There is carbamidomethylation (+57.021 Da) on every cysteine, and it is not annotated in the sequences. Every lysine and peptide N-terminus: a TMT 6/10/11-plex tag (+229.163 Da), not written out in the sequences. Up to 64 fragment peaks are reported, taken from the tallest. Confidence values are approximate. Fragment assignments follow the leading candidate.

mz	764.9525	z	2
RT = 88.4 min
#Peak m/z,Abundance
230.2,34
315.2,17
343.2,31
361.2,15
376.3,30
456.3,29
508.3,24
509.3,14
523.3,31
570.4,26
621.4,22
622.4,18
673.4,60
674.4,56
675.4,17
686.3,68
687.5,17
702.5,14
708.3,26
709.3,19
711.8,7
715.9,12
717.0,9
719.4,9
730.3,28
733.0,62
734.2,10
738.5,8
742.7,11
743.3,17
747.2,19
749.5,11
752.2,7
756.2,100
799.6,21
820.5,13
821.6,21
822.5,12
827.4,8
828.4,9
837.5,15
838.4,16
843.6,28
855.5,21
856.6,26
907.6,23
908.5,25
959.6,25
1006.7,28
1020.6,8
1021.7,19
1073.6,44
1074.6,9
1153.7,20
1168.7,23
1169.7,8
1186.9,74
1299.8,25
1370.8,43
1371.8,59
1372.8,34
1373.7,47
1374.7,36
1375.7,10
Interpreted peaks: 376.3 -> y1 +K; 523.3 -> y2 +F; 686.3 -> y3 +Y; 799.6 -> y4 +I; 959.6 -> y5 +C; 1073.6 -> y6 +N; 343.2 -> b1 +I; 456.3 -> b2 +L; 570.4 -> b3 +N; 730.3 -> b4 +C; 843.6 -> b5 +I; 1006.7 -> b6 +Y; 1153.7 -> b7 +F; 1168.7 -> y7-H2O; 315.2 -> a1; 702.5 -> a4; 756.2 -> parent-H2O²⁺; 687.5 -> y3+i; 1074.6 -> y6+i
Ranked matches: {"ILNCIYFK": 0.99}
Mods: only the fixed ones; Monoisotopic mass: 1527.8889 Da; Mass error: +1.0 ppm; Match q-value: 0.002; Protein: Heparin cofactor 2 (SERPIND1, P05546); Position in protein: 289-296

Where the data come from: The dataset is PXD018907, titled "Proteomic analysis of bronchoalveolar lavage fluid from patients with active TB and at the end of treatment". Sampled organism(s): Homo sapiens. Sample conditions: material: bronchoalveolar lavage fluid supernatant; mixed groups: active TB pretreatment and end of treatment in one TMT set; extract: albumin and IgG depleted, C18 StageTip fractionated peptides; fraction: fraction 9. The digestion used trypsin. Data were collected with CID fragmentation on Orbitrap Fusion Lumos. Fragment m/z values are accurate only to about 0.5.